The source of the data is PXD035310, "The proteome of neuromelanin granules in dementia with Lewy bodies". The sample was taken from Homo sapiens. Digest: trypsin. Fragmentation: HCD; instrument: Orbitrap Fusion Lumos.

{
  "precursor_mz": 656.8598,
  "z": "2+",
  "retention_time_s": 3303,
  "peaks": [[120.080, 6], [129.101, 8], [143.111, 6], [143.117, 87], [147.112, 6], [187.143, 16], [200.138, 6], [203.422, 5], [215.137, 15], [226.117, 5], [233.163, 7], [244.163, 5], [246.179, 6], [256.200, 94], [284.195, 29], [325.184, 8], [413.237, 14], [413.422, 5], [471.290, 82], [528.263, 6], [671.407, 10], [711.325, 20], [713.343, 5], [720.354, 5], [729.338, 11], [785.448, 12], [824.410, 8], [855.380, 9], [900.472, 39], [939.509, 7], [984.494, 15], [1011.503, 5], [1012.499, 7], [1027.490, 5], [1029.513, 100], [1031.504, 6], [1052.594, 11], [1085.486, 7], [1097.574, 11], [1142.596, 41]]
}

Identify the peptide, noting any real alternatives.
(cam)-ILEDNSIPQVK [probable, 85%]

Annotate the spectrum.
1029.513 [y9]; 256.200 [a2]; 143.117 [a1]; 471.290 [y4]; 1142.596 [y10]; 900.472 [y8]; 284.195 [b2]; 711.325 [b6-H2O]; 413.237 [b3]; 785.448 [y7]; 729.338 [b6]; 671.407 [y6]; 325.184 [int(PQV)]; 824.410 [b7-H2O]; 129.101 [y1-H2O]; 147.112 [y1]; 246.179 [y2]; 528.263 [b4]; 1011.503 [y9-H2O]; 226.117 [int(PQ)]

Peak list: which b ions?
b2, b3, b4 and b6.

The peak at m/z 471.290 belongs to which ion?
m/z 471.290, ion y4, the last 4 residues (PQVK), charge 1+.

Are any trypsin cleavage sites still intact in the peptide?
No site was missed.

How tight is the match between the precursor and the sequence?
Calculation gives m/z 656.8590, hence an error of +1.2 ppm.